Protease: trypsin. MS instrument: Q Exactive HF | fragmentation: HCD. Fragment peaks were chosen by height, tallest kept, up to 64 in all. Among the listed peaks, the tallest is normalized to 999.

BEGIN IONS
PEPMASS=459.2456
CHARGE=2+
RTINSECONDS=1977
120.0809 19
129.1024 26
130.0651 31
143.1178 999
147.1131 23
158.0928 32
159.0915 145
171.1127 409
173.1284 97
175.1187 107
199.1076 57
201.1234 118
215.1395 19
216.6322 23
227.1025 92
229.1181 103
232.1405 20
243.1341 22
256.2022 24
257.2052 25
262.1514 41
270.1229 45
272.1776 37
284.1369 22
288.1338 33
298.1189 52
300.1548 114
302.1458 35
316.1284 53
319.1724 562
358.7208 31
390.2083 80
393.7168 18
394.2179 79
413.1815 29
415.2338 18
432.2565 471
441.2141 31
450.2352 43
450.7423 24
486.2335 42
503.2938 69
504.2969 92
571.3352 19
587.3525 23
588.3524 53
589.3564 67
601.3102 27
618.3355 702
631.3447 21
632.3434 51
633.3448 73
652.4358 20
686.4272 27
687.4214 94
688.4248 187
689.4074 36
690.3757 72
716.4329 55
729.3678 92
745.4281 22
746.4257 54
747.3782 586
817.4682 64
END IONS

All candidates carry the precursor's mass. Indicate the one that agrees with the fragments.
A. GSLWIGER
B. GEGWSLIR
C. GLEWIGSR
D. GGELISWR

The answer is C, GLEWIGSR.

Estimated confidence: 99%
Peaks accounted for: y1+ at 175.12, y2+ at 262.15, y3+ at 319.17, y4+ at 432.26, y4++ at 216.63, y5+ at 618.34, y6+ at 747.38, b2+ at 171.11, b3+ at 300.15, b4+ at 486.23, y1-NH3+ at 158.09, y3-NH3+ at 302.15, y4-NH3+ at 415.23, y5-NH3+ at 601.31, y6-H2O+ at 729.37, a2+ at 143.12, parent-H2O++ at 450.24, internal-LE-CO at 215.14, internal-LE at 243.13, internal-EW-CO at 288.13, internal-EW-H2O at 298.12, internal-EW at 316.13, Imm-W at 159.09